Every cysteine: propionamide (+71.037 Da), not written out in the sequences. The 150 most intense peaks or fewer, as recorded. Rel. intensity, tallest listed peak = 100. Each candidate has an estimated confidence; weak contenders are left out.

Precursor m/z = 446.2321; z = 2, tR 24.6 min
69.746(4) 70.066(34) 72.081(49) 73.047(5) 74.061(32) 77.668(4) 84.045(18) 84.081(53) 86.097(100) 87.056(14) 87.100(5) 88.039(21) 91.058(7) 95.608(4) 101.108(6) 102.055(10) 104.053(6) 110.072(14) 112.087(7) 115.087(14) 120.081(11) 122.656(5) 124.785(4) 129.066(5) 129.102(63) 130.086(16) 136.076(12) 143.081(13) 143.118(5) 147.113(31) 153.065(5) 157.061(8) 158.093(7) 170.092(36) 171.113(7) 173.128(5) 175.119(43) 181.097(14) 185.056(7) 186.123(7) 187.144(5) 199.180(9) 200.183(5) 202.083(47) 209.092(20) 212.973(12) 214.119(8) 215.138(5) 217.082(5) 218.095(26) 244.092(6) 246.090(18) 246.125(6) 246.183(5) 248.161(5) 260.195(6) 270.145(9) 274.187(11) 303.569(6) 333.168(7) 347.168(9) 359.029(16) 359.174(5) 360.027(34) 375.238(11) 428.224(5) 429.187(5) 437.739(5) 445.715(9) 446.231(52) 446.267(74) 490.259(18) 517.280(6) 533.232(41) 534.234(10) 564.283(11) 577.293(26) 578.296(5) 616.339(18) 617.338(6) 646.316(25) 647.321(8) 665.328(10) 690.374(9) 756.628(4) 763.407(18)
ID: SNLSDTVR (firm)
Modified residues: none | Elemental formula: C35H62N12O15 | Explained intensity: 34% | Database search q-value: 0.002 | Protein: Angiotensin II receptor associated protein (AGTRAP, F6R2U7) | Neutral mass: 890.450 Da | Residues the ladder does not order: S1-N2
Fragment assignments:
ion	m/z
imm V	72.08
imm T	74.06
imm L/I	86.10
imm N	87.06
imm L/I iso1	87.10
imm D	88.04
imm R-NH3	112.09
y1-NH3	158.09
y1	175.12
b2-NH3	185.06
b2	202.08
y2	274.19
y3	375.24
parent²⁺	446.23
y4	490.26
y5	577.29
y5 iso1	578.30
y6	690.37

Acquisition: The sample material stems from Bos taurus. Conditions of this sample: strain: German Holstein; material: kidney cortex and medulla; medium: total mixed ration, 15% crude protein. Proteolysis: trypsin. Run on Q Exactive HF.